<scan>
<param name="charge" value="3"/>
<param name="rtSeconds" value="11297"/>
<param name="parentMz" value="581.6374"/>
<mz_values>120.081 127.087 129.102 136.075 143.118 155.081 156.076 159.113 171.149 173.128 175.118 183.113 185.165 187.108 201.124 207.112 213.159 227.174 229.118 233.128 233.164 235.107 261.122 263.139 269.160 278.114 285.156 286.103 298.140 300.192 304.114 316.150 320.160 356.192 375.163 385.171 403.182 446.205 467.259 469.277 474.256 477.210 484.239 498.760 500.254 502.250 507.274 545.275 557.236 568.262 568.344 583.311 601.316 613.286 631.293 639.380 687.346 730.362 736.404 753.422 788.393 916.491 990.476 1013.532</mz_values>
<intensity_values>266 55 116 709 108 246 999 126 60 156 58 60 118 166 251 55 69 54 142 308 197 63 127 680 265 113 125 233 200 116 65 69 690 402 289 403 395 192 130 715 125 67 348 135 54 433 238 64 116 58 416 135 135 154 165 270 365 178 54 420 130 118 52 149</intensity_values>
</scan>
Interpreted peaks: 156.08 = y1, 269.16 = y2, 356.19 = y3, 469.28 = y4, 568.34 = y5, 639.38 = y6, 753.42 = y7, 916.49 = y8, 1013.53 = y9, 507.27 = y9 2+, 187.11 = b2, 403.18 = b4, 502.25 = b5, 601.32 = b6, 730.36 = b7, 990.48 = b9, 736.40 = y7-NH3, 498.76 = y9-NH3 2+, 385.17 = b4-H2O, 484.24 = b5-H2O, 583.31 = b6-H2O, 159.11 = a2, 474.26 = a5, 173.13 = internal TV-CO, 183.11 = internal TV-H2O, 185.17 = internal VL-CO, 201.12 = internal TV, 213.16 = internal VL, 229.12 = internal VE, 233.13 = internal PY-CO, 261.12 = internal PY, 278.11 = internal YN, 285.16 = internal NAV, 286.10 = internal SDT-H2O, 298.14 = internal DTV-H2O, 300.19 = internal TVV, 304.11 = internal SDT, 316.15 = internal DTV, 375.16 = internal PYN, 446.21 = internal PYNA, 136.08 = immonium Y
Match: VSDTVVEPYNAVLSIH (prob. 0.99)
Calculated mass: 1741.8887 Da
Error: +1.0 ppm
Bonds covered: 13 of 15
Source protein: Tubulin beta-1 chain (TUBB1, Q9H4B7)
Organism: Homo sapiens
Neutral mass: 1741.890 Da
Stretches of unproven order: V1-S2, D3-T4

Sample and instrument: Species: Homo sapiens. Sample details: material: peripheral blood mononuclear cell nuclear extract; treatment: none (nuclear proteome); extract: nuclear extract, FASP digest; method: label-free, SAX fractionation; fraction: SAX pH 6. The fragmentation method was HCD.